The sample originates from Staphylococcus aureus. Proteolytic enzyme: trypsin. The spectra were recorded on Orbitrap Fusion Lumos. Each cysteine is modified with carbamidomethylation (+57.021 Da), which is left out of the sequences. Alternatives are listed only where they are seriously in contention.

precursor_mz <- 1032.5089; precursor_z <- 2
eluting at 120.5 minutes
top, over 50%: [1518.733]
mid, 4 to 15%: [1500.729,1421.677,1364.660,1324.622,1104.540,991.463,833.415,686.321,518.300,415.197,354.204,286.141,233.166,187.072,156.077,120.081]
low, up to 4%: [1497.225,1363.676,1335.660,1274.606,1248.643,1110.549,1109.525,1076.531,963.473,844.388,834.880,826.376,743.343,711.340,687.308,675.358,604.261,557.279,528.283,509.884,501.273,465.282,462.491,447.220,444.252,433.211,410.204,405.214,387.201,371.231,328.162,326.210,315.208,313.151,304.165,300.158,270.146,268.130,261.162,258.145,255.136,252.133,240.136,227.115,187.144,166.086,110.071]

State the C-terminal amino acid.
Residue: histidine (H).

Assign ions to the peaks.
156.077: y1
227.115: y2
328.162: y3
415.197: y4
528.283: y5
675.358: y6
833.415: y8
1109.525: y10
1324.622: y12
1421.677: y13
711.340: y13^2+
1518.733: y14
187.072: b2
286.141: b3
433.211: b4
1500.729: y14-18
268.130: b3-18
258.145: a3
405.214: a4
233.166: internal-FL-28
261.162: internal-FL
304.165: internal-GVF
313.151: internal-PSQ
410.204: internal-PPSQ
557.279: internal-PPSQF
686.321: internal-PPSQFE
110.071: immonium H
120.081: immonium F

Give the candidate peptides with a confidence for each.
1. EGVFLPPSQFEGTFLSTAH | secure

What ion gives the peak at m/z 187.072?
m/z 187.072 is labelled b2, which refers to the first 2 residues (EG), charge 1+.